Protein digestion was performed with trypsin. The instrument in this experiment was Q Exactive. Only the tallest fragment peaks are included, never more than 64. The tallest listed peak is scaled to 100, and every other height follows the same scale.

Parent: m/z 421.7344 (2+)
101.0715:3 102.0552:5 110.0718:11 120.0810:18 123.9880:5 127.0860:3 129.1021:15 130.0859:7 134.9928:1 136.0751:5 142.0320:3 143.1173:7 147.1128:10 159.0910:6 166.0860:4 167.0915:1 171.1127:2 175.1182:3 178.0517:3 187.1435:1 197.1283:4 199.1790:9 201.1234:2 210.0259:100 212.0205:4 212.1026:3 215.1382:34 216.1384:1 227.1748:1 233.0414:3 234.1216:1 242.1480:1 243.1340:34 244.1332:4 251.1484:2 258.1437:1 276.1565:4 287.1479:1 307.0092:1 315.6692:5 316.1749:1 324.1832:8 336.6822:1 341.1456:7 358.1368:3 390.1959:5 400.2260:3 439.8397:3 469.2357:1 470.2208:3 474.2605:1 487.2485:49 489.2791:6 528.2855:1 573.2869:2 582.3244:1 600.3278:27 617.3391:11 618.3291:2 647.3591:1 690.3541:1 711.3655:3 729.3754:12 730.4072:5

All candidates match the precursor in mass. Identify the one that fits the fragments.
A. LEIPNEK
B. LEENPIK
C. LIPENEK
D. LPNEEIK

Answer: A, LEIPNEK. b and y ions matched to peaks: 8 for A, 4 for B, 5 for C and 2 for D.

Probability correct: 0.99
Ion assignments:
y1	147.11
y2	276.16
y3	390.20
y4	487.25
y4++	244.13
y5	600.33
y6	729.38
b2	243.13
y1-H2O	129.10
y1-NH3	130.09
y2-H2O	258.14
y4-H2O	469.24
y4-NH3	470.22
y5-H2O	582.32
y6-H2O	711.37
a2	215.14
internal-PN	212.10
internal-PNE	341.15
imm. E	102.06